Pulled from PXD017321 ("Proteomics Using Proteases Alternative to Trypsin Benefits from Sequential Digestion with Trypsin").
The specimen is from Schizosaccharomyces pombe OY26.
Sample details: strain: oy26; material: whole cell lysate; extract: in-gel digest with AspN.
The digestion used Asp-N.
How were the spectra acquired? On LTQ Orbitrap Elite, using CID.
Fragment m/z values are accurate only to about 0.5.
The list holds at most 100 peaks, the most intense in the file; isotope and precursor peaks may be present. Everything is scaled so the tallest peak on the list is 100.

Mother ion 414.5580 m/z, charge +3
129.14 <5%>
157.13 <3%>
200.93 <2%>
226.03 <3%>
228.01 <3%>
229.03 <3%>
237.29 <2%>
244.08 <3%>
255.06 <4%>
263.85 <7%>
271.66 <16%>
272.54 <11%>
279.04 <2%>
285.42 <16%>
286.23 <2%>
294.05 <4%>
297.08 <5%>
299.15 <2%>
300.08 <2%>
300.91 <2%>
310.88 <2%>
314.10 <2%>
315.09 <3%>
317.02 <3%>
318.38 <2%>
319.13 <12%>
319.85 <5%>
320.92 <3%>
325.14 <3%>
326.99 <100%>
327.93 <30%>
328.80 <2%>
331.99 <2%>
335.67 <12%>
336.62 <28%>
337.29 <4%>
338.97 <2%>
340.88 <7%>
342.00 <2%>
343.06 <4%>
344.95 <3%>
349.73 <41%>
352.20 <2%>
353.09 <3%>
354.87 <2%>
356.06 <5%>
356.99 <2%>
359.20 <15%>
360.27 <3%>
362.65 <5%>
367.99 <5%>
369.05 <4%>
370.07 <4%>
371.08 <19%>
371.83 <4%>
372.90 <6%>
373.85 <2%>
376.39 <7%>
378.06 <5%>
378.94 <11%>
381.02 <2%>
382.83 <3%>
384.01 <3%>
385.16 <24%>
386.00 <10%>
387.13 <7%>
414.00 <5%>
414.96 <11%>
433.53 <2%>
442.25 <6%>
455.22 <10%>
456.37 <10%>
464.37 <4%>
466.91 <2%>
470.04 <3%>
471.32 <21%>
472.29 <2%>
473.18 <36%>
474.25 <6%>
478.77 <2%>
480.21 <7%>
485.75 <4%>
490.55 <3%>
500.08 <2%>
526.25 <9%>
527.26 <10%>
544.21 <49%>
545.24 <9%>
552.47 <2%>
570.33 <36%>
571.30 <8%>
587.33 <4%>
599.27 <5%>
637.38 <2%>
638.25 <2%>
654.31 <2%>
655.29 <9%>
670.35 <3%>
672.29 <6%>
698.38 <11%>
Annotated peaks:
y(3) +SPR 359.20
y(4) +N 473.18
y(5) +A 544.21
y(6) +Q 672.29
y(6) 2+ 336.62
b(2) +DK 244.08
b(3) +A 315.09
b(5) +VG 471.32
b(6) +V 570.33
b(7) +Q 698.38
b(7) 2+ 349.73
b(8) 2+ +A 385.16
y(5)-H2O 526.25
y(5)-NH3 527.26
y(6)-NH3 655.29
y(4)-H2O or y(9)-H2O 2+ 455.22
y(3) M+1 360.27
b(5) M+1 472.29
y(4) M+1 474.25
y(5) M+1 545.24
b(6) M+1 571.30
Interpretation: DKAVGVQANSPR (secure)
Elemental formula: C51H88N18O18; Precursor error: -0.2 ppm; Explained intensity: 41%; Bonds covered: 7 of 11; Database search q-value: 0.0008; Source protein: Large ribosomal subunit protein eL28 (rpl44, O14069); Protein positions: 51-62; Protein's organism: Schizosaccharomyces pombe; Specificity: one end was not made by the enzyme; Residues whose order the peaks leave open: D1-K2, V4-G5, S10-R12